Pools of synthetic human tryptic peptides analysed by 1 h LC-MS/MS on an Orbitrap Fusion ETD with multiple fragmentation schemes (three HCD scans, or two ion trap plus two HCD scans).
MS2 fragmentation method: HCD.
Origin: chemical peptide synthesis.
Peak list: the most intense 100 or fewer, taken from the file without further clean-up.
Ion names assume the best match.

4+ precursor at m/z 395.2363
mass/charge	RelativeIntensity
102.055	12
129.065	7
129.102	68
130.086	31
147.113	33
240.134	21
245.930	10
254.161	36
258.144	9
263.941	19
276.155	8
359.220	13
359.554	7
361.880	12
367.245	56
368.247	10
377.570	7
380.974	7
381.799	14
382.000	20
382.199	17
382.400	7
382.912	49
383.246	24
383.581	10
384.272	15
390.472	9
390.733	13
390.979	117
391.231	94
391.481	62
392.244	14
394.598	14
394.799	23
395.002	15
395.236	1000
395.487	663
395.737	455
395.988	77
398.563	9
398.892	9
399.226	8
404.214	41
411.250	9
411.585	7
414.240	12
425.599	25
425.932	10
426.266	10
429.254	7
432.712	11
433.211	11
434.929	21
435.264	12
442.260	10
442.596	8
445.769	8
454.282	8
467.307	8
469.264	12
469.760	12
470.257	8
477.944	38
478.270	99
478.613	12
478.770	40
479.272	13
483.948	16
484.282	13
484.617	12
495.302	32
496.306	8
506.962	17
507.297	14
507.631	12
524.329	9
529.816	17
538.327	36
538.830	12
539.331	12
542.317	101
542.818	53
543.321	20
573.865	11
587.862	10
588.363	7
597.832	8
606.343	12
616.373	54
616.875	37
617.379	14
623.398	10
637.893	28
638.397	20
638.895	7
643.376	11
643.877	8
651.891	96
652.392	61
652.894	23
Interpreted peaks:
p++++	395.236
p++++ iso1	395.487
p++++ iso2	395.737
p-NH3++++	390.979
y10++	542.317
y9++	478.270
b12++	651.891
p-NH3++++ iso1	391.231
p++++ iso3	395.988
y1-H2O	129.102
p-NH3++++ iso2	391.481
b12++ iso1	652.392
b3	367.245
b11++	616.373
y10++ iso1	542.818
y4	404.214
y9++ iso1	478.770
b13+++	477.944
b11++ iso1	616.875
b2	254.161
b9++	538.327
y1	147.113
b4	495.302
y1-NH3	130.086
b12++ iso2	652.894
b12+++	434.929
y10++ iso2	543.321
b9-NH3++	529.816
b10+++	392.244
b11++ iso2	617.379
y9++ iso2	479.272
b9+++	359.220
p-H2O++++	390.733
y10+++	361.880
b9++ iso1	538.830
y8++	414.240
immonium E	102.055
y11++	606.343
b9++ iso2	539.331
y9-H2O++	469.264
b12+++ iso1	435.264
y9-NH3++	469.760
b12-NH3++	643.376
y12+++	442.260
b3 iso1	368.247
b10++	587.862
b5	623.398
y2-H2O	258.144
b11+++	411.250
b7++	454.282
b4 iso1	496.306
a4	467.307
y9-NH3++ iso1	470.257
y12+++ iso1	442.596
y11-NH3++	597.832
b7-NH3++	445.769
b12-NH3++ iso1	643.877
y2	276.155
int(GA)	129.065
b9+++ iso1	359.554
b11+++ iso1	411.585
b10++ iso1	588.363
Hits:
1. RPLQKQRPAVGAEK (prob. 99%)
PTMs: none; Elemental formula: C68H120N24O19; Cleavages seen: 11 of 13; Stretches of unproven order: R1-P2, P8-A9